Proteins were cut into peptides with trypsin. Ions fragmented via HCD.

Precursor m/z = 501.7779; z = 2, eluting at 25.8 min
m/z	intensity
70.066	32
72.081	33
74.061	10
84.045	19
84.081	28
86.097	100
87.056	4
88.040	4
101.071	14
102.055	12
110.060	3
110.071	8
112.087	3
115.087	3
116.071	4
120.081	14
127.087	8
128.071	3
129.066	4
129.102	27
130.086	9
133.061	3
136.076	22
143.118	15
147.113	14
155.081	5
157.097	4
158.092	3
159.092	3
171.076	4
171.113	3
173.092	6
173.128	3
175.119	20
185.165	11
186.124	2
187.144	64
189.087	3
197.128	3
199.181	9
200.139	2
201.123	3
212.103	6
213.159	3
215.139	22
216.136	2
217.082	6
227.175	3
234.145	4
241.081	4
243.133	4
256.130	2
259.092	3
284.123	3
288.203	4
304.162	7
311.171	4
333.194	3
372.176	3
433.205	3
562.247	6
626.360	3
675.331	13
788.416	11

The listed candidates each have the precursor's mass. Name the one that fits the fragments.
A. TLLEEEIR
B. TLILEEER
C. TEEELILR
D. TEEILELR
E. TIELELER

B fits best. b and y ions with a match: 5 for A, 7 for B, 2 for C, 2 for D and 4 for E.

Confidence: 99%
Peak assignments: 175.119: y1 | 304.162: y2 | 433.205: y3 | 562.247: y4 | 675.331: y5 | 788.416: y6 | 215.139: b2 | 158.092: y1-NH3 | 197.128: b2-H2O | 74.061: a1 | 187.144: a2 | 372.176: int LEE | 84.045: imm(E-H2O) | 86.097: imm(L/I) | 102.055: imm(E) | 112.087: imm(R-NH3)